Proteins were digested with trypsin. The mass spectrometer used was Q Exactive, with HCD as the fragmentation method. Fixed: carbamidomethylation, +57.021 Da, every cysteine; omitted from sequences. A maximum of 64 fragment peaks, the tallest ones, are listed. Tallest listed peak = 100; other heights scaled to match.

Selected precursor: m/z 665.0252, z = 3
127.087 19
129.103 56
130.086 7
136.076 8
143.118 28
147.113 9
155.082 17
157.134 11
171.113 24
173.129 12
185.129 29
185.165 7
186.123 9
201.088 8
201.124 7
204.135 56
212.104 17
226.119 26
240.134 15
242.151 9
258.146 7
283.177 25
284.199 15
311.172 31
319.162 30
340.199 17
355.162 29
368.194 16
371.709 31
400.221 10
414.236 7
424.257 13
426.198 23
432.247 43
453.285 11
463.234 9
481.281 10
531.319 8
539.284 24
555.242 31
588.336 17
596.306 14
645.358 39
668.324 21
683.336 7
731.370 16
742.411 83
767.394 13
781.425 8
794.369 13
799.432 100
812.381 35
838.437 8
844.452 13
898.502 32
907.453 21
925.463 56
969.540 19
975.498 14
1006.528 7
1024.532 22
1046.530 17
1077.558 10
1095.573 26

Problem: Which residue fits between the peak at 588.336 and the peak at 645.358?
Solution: Gap 57.022: glycine (G), residue mass 57.021.

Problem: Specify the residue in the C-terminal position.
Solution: That is lysine (K).

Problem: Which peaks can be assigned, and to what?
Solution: y1 (147.11), y2 (204.14), y3 (319.16), y4 (432.25), y5 (531.32), y6 (588.34), y7 (645.36), y8 (742.41), y8++ (371.71), y9 (799.43), y9++ (400.22), y10 (898.50), y11 (969.54), b2 (258.15), b6 (683.34), b7 (812.38), b8 (925.46), b8++ (463.23), b9 (1024.53), b10 (1095.57), y1-H2O (129.10), y1-NH3 (130.09), y2-H2O (186.12), y4-H2O (414.24), b2-H2O (240.13), b7-H2O (794.37), b8-H2O (907.45), b9-H2O (1006.53), b10-H2O (1077.56), b10-H2O++ (539.28), internal-GP-CO (127.09), internal-VA-CO (143.12), internal-GP (155.08), internal-VA (171.11), internal-EA (201.09), internal-GPG (212.10), internal-PQ (226.12), internal-IVA (284.20), internal-VGPG (311.17), internal-PQE (355.16), internal-PGGVI (424.26), internal-PQEA (426.20), internal-PQEAE (555.24), internal-PQEAEI (668.32)

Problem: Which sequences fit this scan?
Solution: EKPQEAEIVAVGPGGVIDGK
P(correct): 0.99

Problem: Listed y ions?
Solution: y1, y2, y3, y4, y5, y6, y7, y8, y9, y10 and y11.

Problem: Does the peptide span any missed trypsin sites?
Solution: No missed sites.